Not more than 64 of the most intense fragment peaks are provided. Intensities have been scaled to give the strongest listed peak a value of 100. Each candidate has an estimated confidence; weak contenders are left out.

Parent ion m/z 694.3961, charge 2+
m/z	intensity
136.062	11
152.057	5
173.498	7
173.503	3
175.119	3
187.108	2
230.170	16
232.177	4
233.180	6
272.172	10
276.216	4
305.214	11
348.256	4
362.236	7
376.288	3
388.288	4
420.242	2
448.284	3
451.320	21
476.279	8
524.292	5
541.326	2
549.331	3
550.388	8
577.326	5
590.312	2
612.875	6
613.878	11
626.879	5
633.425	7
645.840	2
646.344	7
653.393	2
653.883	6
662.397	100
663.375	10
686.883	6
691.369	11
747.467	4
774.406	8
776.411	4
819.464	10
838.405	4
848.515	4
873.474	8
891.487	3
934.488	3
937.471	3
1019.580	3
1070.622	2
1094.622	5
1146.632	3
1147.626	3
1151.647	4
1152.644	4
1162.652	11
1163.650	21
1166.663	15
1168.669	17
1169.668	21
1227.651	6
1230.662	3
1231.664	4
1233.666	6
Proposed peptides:
1. [+304.2071]-GNTNM[+15.9949]VK[+304.2071]: 0.90
Error: -0.7 ppm
Cleavages seen: 6 of 6
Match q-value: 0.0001
Neutral mass: 1386.778 Da
Fragment assignments:
* 451.320 = y1
* 550.388 = y2
* 362.236 = b1
* 476.279 = b2
* 577.326 = b3
* 691.369 = b4
* 838.405 = b5
* 937.471 = b6
* 633.425 = y3-64
* 747.467 = y4-64
* 848.515 = y5-64
* 774.406 = b5-64
* 873.474 = b6-64
* 448.284 = a2
* 549.331 = a3
* 663.375 = a4
* 662.397 = parent-64^2
* 305.214 = cleaved tag

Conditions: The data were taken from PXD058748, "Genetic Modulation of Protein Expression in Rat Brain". In terms of species, the sample is from Rattus norvegicus. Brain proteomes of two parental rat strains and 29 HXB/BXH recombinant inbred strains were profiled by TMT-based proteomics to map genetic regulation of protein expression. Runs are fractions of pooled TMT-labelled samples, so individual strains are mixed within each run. Conditions of this sample: material: whole brain. The sample was digested using trypsin. Setup: Orbitrap Fusion, HCD.